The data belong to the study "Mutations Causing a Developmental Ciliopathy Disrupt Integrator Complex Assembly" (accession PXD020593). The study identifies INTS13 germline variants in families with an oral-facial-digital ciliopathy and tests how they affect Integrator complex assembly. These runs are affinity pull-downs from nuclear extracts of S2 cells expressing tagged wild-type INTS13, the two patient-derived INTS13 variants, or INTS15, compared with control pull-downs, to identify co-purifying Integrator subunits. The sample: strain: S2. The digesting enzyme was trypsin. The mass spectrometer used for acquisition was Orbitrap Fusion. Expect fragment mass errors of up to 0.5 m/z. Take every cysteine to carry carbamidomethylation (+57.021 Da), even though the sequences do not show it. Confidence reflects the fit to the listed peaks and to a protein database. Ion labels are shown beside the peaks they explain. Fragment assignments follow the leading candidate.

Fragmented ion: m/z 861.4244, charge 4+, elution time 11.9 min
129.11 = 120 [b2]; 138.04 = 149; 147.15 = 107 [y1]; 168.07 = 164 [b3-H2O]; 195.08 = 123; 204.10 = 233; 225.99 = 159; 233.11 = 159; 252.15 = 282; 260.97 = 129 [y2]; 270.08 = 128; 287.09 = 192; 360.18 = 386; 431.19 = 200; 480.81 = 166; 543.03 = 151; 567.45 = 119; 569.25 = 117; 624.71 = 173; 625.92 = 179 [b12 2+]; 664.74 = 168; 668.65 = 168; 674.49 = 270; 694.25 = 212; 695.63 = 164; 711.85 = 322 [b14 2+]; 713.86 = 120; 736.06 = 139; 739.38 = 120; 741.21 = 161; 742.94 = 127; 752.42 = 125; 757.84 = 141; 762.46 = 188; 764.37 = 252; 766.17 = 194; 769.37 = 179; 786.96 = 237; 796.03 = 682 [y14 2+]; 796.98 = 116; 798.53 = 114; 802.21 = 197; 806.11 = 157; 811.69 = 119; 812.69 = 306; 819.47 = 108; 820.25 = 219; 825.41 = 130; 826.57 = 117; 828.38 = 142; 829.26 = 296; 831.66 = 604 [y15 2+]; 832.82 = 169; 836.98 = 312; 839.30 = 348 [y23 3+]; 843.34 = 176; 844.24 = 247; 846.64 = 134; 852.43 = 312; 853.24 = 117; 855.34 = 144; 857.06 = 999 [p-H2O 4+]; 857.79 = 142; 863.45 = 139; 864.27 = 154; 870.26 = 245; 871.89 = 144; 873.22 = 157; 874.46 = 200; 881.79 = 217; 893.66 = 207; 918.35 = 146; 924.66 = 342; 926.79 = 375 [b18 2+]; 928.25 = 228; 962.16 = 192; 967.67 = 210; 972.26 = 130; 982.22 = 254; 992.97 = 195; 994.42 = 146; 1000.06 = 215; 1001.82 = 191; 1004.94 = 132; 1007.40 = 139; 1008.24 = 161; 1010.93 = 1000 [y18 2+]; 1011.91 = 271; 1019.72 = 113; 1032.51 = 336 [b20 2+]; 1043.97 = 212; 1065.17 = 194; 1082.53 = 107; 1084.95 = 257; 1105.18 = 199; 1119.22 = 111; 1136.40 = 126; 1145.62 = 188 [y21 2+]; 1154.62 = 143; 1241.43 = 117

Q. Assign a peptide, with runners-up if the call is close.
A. AGGENNQEKPKPTAPYVAPIDQSANHTQHTNK, 0.99

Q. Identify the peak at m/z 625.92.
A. The peak at m/z 625.92 is assigned to b12 2+, which represents the first 12 residues (AGGENNQEKPKP), charge 2+.

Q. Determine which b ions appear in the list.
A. b2, b12, b14, b18 and b20.

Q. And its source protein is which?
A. Nuclear pore complex protein Nup153 (Nup153, Q9VXE6, Drosophila melanogaster), residues 708 to 739.